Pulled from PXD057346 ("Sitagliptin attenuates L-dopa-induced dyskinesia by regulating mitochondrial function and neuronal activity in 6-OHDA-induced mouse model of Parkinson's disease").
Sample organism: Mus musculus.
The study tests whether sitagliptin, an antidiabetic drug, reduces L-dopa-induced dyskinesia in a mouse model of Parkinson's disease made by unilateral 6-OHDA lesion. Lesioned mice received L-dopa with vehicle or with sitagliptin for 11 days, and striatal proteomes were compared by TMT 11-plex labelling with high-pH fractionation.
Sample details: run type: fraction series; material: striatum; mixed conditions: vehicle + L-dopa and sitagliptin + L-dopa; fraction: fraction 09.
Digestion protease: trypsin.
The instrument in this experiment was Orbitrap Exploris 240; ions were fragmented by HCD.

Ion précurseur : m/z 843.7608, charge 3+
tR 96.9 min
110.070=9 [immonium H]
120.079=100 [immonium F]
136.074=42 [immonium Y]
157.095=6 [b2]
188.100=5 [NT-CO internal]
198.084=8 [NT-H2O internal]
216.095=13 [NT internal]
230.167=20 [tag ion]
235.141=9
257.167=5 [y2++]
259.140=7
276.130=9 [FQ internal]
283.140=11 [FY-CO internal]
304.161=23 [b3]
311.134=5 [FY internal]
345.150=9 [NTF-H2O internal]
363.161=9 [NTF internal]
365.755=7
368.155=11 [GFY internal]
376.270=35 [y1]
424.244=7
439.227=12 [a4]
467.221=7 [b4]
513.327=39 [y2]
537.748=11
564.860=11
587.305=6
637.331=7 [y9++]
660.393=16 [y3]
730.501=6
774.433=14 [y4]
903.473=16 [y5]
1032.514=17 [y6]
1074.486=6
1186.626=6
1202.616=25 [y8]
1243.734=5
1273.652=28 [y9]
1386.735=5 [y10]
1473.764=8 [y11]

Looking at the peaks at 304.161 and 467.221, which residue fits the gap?
They sit 163.060 apart, and that matches tyrosine (Y) (residue mass 163.063).

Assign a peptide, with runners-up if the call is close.
VGFYVNTFQSIAGLEENFHK[+229.1629] (confidence 0.99)

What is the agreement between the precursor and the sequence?
m/z (calc) = 843.7707; error = -11.7 ppm.

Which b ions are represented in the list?
b2, b3 and b4.